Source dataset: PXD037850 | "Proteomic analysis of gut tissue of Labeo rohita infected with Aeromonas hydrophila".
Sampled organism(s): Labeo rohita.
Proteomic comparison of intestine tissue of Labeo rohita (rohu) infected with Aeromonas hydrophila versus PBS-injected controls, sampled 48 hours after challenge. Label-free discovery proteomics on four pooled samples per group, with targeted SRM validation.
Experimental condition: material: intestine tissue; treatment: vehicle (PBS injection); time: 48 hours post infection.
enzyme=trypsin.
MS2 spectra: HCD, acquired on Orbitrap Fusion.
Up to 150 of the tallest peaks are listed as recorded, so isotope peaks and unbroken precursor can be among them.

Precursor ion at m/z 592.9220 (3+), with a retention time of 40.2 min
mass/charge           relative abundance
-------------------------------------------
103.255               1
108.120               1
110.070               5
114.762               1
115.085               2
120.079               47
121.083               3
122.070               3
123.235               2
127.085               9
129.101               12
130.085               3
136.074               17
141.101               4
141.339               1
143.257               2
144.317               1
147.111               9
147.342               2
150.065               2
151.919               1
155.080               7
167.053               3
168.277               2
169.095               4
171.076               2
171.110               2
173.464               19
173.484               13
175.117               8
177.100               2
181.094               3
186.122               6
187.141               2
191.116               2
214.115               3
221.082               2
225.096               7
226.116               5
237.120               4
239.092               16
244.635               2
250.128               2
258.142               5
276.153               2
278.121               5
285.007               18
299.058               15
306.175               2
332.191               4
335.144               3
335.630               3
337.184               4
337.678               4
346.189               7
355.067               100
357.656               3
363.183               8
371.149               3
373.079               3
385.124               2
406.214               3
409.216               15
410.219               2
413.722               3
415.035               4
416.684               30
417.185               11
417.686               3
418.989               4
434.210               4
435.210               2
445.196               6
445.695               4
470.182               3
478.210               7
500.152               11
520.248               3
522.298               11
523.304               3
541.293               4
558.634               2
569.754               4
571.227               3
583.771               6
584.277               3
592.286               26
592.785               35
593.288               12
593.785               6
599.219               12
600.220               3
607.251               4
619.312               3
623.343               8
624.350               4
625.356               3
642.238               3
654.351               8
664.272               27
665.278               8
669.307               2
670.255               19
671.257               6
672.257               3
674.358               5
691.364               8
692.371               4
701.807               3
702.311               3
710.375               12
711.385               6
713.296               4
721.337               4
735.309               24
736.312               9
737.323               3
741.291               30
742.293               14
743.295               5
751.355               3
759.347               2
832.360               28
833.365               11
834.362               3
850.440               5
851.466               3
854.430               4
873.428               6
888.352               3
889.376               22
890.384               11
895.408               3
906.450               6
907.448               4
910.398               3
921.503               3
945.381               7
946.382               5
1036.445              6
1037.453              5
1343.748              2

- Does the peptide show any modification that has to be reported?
  Yes. Modification entry: carbamidomethylation on C3.

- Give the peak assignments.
  imm. H 110.07; imm. F 120.08; imm. F+i 121.08; int. GP-CO 127.09; y1-H2O 129.10; y1-NH3 130.09; int. PA-CO 141.10; y1 147.11; int. GP 155.08; int. PA 169.10; int. VA 171.11; b2 225.10; int. GPA 226.12; y2-H2O 258.14; y2 276.15; b6²⁺ 335.63; y3 363.18; b7²⁺ 371.15; b3 385.12; y8²⁺ 416.68; y8²⁺+i 417.19; y8²⁺+2i 417.69; y9²⁺ 445.20; y9²⁺+i 445.70; int. PAGED 470.18; y4 478.21; b4 500.15; a5 571.23; b5 599.22; b5+i 600.22; y5 607.25; y6 664.27; y6+i 665.28; b6 670.26; b6+i 671.26; b6+2i 672.26; a7 713.30; y7 735.31; y7+i 736.31; b7 741.29; b7+i 742.29; b7+2i 743.30; y8 832.36; y8+i 833.37; y8+2i 834.36; b8 888.35; y9 889.38; y9+i 890.38; b9 945.38; b9+i 946.38; y10 1036.45; y10+i 1037.45

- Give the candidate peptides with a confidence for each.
  SHC[+57.0215]DVAAFGPAGEDSEK, probability 99%